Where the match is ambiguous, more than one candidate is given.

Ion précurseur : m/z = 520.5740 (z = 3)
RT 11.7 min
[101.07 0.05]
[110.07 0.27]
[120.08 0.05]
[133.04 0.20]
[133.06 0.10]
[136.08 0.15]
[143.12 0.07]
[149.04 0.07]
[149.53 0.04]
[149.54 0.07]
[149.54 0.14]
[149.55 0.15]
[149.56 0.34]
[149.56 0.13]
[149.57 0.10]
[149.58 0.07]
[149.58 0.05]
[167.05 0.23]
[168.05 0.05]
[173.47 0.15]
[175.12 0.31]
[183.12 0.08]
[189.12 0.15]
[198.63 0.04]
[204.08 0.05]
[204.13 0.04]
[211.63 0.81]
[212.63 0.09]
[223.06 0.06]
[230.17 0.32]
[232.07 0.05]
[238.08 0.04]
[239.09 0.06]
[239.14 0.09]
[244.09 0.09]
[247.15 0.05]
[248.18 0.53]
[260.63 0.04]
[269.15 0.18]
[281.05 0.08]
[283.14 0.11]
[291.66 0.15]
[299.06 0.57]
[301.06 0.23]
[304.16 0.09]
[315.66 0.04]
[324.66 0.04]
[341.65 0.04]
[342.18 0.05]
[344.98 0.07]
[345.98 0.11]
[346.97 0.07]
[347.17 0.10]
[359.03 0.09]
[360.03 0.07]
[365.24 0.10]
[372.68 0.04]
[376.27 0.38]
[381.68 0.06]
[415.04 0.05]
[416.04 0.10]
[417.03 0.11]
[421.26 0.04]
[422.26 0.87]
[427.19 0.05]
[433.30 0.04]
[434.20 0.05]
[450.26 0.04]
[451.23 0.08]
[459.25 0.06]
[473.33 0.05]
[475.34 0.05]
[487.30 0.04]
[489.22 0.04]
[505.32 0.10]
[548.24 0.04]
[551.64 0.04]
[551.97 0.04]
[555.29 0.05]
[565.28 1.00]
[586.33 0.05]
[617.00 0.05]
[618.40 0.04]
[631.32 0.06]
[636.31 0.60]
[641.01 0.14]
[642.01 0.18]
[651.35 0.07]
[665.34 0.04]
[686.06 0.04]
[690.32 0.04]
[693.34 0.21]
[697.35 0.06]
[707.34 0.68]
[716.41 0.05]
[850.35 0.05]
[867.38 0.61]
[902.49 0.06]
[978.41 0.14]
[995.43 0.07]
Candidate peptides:
1) [TMT6plex]-YD[Carbamidomethyl]QC[Carbamidomethyl]AANFER: favoured, 65%
2) none of these: outside chance, 35%
Precursor neutral mass: 1558.700 Da
Fragment ions: 101.07 imm Q; 120.08 imm F; 133.04 imm C(cam); 136.08 imm Y; 175.12 y1; 230.17 whole tag; 283.14 y4^2; 304.16 y2; 365.24 a1; 451.23 y3; 489.22 y8-H2O^2; 548.24 y4-NH3; 565.28 b2; 636.31 y5; 665.34 a3; 690.32 y6-NH3; 693.34 b3; 707.34 y6; 850.35 y7-NH3; 867.38 y7; 978.41 b6-NH3

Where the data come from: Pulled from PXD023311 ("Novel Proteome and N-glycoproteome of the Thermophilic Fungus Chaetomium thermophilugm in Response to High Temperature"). The sample analysed here came from Thermochaetoides thermophila. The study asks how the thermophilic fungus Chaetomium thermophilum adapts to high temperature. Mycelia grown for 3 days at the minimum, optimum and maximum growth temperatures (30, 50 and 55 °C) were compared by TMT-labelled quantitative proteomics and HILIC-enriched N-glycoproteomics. Conditions of this sample: strain: CGMCC 3.17990; material: mycelium; medium: CCM medium; time: 3 days growth; temperature: 30, 50 and 55 °C mixed in one TMT set; fraction: 10. The digest was prepared with trypsin. Fragmentation: HCD; instrument: Q Exactive Plus.